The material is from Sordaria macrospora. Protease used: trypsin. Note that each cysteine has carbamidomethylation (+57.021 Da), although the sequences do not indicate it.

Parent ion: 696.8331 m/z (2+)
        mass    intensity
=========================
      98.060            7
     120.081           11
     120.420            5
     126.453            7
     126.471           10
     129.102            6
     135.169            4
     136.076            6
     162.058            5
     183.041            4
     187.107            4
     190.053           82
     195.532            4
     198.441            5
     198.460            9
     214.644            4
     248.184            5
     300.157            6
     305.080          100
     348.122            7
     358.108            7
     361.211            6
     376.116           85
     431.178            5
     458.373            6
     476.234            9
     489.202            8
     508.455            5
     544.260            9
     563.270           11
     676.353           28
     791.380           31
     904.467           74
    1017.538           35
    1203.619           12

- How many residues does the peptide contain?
  Number of residues: 12.

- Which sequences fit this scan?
  (ac)-M(ox)DAIIDLSDVDK
Certainty: very strong

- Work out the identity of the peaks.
  129.102  y1-H2O
162.058  a1
190.053  b1
300.157  int DAI
305.080  b2
348.122  a3
358.108  b3-H2O
361.211  y3
376.116  b3
431.178  int DLSD
476.234  y4
489.202  b4
563.270  y5
676.353  y6
791.380  y7
904.467  y8
1017.538  y9
1203.619  y11

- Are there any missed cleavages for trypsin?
  No.

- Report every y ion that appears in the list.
  y3, y4, y5, y6, y7, y8, y9 and y11.

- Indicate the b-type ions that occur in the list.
  b1, b2, b3 and b4.